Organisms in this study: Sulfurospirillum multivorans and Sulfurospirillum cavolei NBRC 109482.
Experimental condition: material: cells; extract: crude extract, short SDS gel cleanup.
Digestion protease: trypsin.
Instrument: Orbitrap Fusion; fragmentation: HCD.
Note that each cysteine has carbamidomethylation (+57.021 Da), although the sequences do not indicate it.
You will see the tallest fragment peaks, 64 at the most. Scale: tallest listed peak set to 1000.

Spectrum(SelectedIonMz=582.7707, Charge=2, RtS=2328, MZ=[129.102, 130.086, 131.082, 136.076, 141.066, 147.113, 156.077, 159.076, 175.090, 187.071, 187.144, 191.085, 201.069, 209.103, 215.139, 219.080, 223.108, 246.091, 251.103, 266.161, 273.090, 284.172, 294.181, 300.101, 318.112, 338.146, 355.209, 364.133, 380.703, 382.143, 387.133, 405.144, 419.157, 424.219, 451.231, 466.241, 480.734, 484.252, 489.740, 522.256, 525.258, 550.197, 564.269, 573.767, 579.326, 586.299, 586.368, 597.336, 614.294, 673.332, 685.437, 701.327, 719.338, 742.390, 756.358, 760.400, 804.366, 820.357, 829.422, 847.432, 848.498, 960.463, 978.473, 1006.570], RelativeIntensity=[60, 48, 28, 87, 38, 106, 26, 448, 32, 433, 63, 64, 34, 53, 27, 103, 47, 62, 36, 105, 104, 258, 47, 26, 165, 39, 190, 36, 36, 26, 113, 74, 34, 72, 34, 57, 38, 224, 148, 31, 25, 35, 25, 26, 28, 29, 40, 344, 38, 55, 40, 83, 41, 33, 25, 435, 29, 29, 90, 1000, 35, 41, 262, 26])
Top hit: DAMSYIEAHK
Match confidence: 99%
PTMs: none
Monoisotopic mass: 1163.5281 Da
Precursor error: -1.1 ppm
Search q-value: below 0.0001
Measured neutral mass: 1163.527 Da
Residues the ladder does not order: none
Peak annotations:
ion	m/z
y(1)-18	129.102
y(1)-17	130.086
immonium Y	136.076
y(1)	147.113
a(2)	159.076
b(2)	187.071
MS-28 internal	191.085
MS-18 internal	201.069
AH internal	209.103
MS internal	219.080
SY-28 internal	223.108
SY internal	251.103
y(2)-18	266.161
y(2)	284.172
b(3)-18	300.101
b(3)	318.112
EAH internal	338.146
y(3)	355.209
MSY-18 internal	364.133
y(6)(2+)	380.703
MSY internal	382.143
b(4)-18	387.133
b(4)	405.144
y(7)(2+)	424.219
IEAH internal	451.231
y(4)-18	466.241
y(8)-18(2+)	480.734
y(4)	484.252
y(8)(2+)	489.740
y(9)(2+)	525.258
b(5)-18	550.197
p-18(2+)	573.767
y(5)-18	579.326
y(5)	597.336
y(6)-18	742.390
y(6)	760.400
y(7)-18	829.422
y(7)	847.432
y(8)-18	960.463
y(8)	978.473